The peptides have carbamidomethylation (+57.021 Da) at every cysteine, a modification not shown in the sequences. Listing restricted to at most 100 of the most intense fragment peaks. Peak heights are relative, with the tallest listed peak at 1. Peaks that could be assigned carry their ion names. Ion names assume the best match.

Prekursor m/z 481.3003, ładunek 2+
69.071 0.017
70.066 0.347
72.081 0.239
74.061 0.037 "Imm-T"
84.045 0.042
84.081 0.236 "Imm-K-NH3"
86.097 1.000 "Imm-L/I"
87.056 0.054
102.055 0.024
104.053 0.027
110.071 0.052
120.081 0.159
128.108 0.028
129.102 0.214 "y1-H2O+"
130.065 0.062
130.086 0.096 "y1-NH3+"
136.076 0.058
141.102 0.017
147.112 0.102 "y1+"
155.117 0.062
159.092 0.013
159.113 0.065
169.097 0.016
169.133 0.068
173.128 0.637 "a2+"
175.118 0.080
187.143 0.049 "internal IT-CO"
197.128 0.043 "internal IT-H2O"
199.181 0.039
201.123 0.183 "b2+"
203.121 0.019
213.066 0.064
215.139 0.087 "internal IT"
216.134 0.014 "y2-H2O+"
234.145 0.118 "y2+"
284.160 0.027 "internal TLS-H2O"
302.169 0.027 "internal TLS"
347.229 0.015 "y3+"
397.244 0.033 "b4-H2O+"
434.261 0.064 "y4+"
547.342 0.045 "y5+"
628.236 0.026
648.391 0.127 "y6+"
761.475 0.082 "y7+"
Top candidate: SLITLSLSK
Reliability: firm, 99%
Theoretical neutral mass: 960.5855 Da; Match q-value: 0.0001; Measured neutral mass: 960.586 Da

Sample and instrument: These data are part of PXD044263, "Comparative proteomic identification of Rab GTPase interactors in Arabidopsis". The sample was obtained from Arabidopsis thaliana. Experimental condition: strain: Col-0; material: roots; treatment: naphthyl acetic acid; dose: 5 µM; time: 3 days after treatment (17 days growth); medium: 0.3x Murashige and Skoog, 1% sucrose, liquid; extract: anti-GFP co-immunoprecipitation of crosslinked microsomes. Cleaved with trypsin. The measurements were made on Q Exactive.